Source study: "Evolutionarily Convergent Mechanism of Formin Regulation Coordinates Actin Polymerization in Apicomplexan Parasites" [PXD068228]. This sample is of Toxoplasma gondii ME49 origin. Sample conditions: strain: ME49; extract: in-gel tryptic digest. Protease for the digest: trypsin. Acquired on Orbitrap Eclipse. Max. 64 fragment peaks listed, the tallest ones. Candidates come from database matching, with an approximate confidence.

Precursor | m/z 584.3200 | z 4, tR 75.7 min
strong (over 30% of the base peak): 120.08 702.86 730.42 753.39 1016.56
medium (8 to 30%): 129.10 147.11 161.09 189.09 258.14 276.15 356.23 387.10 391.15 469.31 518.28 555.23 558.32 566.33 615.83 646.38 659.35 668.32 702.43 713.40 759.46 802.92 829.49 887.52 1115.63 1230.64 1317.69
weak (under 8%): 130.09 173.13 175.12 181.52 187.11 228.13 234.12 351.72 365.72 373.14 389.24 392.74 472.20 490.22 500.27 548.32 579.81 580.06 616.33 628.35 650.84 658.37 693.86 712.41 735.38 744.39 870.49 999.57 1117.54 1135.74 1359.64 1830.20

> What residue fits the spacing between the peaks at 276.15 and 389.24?
A residue mass of 113.08, that of leucine or isoleucine (L/I), matches the observed gap of 113.09.

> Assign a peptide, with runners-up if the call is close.
KGVAINFVTSSDVEQLKEIEK, confident

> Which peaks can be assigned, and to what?
Imm-F 120.08
y1-18 129.10
y1-17 130.09
y1 147.11
internal-TS-28 161.09
internal-TS 189.09
internal-IN 228.13
y2-18 258.14
y2 276.15
b4 356.23
b7^2 365.72
y3 389.24
internal-TSSD 391.15
b5 469.31
internal-DVEQ 472.20
y4-18 500.27
y4 518.28
y9^2 558.32
b6-17 566.33
precursor-18^4 579.81
precursor-17^4 580.06
y10^2 615.83
y5 646.38
b13-18^2 650.84
y11^2 659.35
y12-18^2 693.86
a7 702.43
y12^2 702.86
b7-18 712.41
b7-17 713.40
b7 730.42
y13-18^2 744.39
y13^2 753.39
y6 759.46
y14^2 802.92
b8 829.49
y7-17 870.49
y7 887.52
b10-18 999.57
y8 1016.56
y9 1115.63
y10 1230.64
y11 1317.69

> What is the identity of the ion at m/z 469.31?
m/z 469.31, ion b5, the first 5 residues (KGVAI), charge 1+.

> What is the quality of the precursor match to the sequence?
Using the theoretical m/z of 584.3192, one obtains an error of +1.3 ppm.

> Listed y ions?
y1, y2, y3, y4, y5, y6, y7, y8, y9, y10, y11, y12, y13 and y14.